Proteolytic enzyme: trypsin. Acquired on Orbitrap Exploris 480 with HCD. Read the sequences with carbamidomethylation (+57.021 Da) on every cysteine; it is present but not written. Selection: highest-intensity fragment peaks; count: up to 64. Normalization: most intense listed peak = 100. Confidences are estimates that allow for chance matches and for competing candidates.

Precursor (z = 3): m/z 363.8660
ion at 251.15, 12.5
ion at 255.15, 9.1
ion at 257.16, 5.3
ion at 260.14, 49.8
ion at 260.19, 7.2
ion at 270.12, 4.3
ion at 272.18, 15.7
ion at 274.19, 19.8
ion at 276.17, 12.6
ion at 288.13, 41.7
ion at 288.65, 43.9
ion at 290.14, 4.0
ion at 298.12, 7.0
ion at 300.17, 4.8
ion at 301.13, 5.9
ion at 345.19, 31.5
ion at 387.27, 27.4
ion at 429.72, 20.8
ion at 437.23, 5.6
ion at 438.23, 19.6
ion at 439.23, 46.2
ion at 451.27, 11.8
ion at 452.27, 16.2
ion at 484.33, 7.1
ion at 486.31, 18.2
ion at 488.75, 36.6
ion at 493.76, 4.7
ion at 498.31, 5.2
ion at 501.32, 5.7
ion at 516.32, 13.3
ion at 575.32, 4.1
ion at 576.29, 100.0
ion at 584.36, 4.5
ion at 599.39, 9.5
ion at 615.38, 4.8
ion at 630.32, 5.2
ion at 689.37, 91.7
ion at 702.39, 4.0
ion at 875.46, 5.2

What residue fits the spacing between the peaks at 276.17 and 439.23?
The distance between the peaks is 163.06, which fits the residue mass of tyrosine (Y), 163.06.

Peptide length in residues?
It contains 8 residues.

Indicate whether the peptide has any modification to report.
No, none.

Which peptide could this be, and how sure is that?
LTWLHYTR
Match confidence: 0.99
Also possible: n/a

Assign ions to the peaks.
| m/z | ion |
|---|---|
| 276.17 | y2 |
| 439.23 | y3 |
| 576.29 | y4 |
| 288.65 | y4++ |
| 689.37 | y5 |
| 345.19 | y5++ |
| 875.46 | y6 |
| 438.23 | y6++ |
| 488.75 | y7++ |
| 429.72 | y6-NH3++ |
| 251.15 | int LH |
| 260.14 | int TW-CO |
| 270.12 | int TW-H2O |
| 272.18 | int WL-CO |
| 288.13 | int TW |
| 300.17 | int WL |
| 301.13 | int HY |
| 437.23 | int WLH |

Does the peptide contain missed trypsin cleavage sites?
None present.